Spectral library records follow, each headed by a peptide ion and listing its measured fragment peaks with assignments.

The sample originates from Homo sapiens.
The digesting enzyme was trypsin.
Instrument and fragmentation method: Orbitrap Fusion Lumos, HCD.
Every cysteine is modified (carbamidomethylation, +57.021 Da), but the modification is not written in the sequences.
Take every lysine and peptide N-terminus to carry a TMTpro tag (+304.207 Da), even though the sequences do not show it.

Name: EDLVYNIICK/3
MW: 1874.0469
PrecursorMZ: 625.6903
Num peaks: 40
136.0758 51 Imm-Y
178.4091 20
199.1803 2
200.1392 6 NI-CO internal
228.1343 2 NI internal
230.1701 4
233.0919 3
250.1187 1 YN-CO internal
261.0870 2
278.1136 26 YN internal
297.6659 2 y2-NH3++
305.2145 6 whole tag
306.1792 10 y2++
346.1763 5
362.7212 3 y3++
377.1818 2 VYN internal
381.2223 4
388.2883 3
391.1978 2 YNI internal
434.2573 3 b1
451.3205 28 y1
462.7540 2
549.2849 23 b2
576.3176 4
610.3490 3
611.3511 84 y2
634.3738 3 a3
662.3686 54 b3
724.4354 36 y3
733.4421 7 a4
743.4260 2 b4-H2O
760.4360 2
761.4369 100 b4
837.5188 5 y4
896.5049 2 a5
924.5001 25 b5
951.5620 3 y5
1010.5481 5 a6
1038.5427 39 b6
1151.6261 5 b7
How sure: 99%